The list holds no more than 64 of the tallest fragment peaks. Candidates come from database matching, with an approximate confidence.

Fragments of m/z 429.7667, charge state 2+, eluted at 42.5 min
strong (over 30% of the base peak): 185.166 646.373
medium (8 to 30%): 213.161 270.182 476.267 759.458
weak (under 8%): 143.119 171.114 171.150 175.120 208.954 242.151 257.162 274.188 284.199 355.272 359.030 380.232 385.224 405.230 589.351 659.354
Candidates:
- VLGLAMVR, 0.99
Chemical formula: C38H71N11O9S
Calculated mass: 857.5157 Da
Cleavages seen: 7 of 7
Protein match: Pre-mRNA-processing factor 39 (PRPF39, Q86UA1)
Protein positions: 451-458
Measured neutral mass: 857.519 Da
Residues the ladder does not order: none
Labelled peaks:
143.119 int. LG-CO
171.114 int. LG
175.120 y1
185.166 a2
213.161 b2
242.151 int. GLA
257.162 y2-NH3
270.182 b3
274.188 y2
284.199 int. LGL
380.232 y7 2+
405.230 y3
476.267 y4
589.351 y5
646.373 y6
759.458 y7

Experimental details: Biological source: Homo sapiens. Fragmented using HCD.